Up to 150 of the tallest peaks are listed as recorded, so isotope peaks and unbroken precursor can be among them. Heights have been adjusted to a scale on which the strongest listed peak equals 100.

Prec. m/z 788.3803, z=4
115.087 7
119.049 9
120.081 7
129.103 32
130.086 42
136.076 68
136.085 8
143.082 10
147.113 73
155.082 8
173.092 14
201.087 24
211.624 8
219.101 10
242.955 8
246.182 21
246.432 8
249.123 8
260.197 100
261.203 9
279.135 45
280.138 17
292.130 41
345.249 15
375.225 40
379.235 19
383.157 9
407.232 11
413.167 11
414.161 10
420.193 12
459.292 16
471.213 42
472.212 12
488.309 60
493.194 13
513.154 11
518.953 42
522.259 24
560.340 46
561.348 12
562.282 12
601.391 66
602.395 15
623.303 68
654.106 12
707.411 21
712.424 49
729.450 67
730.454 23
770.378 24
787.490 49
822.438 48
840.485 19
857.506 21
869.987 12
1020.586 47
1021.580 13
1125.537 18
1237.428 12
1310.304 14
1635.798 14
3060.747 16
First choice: [+43.0058]-EEQLQQIRAETEC[+57.0215]QNTEYQQLLDIK
Confidence: 90%
Modified residues: carbamylation on the N-terminus and carbamidomethylation on C13; Calculated mass: 3149.4935 Da; Mass error: -0.5 ppm; Backbone bonds with an ion: 8 of 24; Taxon: Homo sapiens; Measured neutral mass: 3149.492 Da
Labelled peaks: y1 = 147.113, y2 = 260.197, y3 = 375.225, y4 = 488.309, y5 = 601.391, y6 = 729.450, y7 = 857.506, y8 = 1020.586, y1-H2O = 129.103, y1-NH3 = 130.086, y6-NH3 = 712.424, y7-NH3 = 840.485, int. AE-CO = 173.092, int. AE = 201.087, int. YQ = 292.130, imm(Y) = 136.076, y2 M+1 = 261.203, y5 M+1 = 602.395, y6 M+1 = 730.454

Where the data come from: Origin (species): Homo sapiens. Dissociation method: HCD.